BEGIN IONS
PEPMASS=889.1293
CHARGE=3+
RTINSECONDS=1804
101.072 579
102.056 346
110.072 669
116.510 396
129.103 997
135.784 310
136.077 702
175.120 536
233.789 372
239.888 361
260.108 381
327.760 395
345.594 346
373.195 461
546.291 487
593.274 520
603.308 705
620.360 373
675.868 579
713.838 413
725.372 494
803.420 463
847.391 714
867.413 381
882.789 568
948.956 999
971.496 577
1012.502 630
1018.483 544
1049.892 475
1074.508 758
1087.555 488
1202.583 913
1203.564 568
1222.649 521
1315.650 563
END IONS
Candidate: KLHMSQPSISLQIQNLEDHYGAR
Match probability: 90%
PTMs: none
Elemental formula: C115H185N35O36S
Monoisotopic mass: 2664.3442 Da
Explained intensity: 51%
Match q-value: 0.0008
Organism: Acididesulfobacillus acetoxydans
Neutral mass: 2664.366 Da
Stretches of unproven order: K1-Q6, P7-L11, N15-L16, E17-D18, H19-A22
Annotated peaks:
101.07,imm(Q)
102.06,imm(E)
110.07,imm(H)
136.08,imm(Y)
175.12,y1
546.29,b10-H2O 2+
593.27,y10-NH3 2+
603.31,y5
675.87,b12 2+
713.84,y12-NH3 2+
725.37,b6
847.39,y7
1074.51,y9
1202.58,y10
1203.56,y21-H2O 2+
1222.65,b11
1315.65,y11

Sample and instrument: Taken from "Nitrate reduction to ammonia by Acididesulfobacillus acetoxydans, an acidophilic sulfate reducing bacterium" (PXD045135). Biological source: Acididesulfobacillus acetoxydans. Sample conditions: strain: DSM 29876; material: cells; medium: anoxic basal medium with glycerol and yeast extract; time: mid-exponential phase; treatment: nitrate as electron acceptor (20 mM nitrate). Peptides were generated by digestion with trypsin. Fragment spectra were generated by HCD and measured on Orbitrap Exploris 480.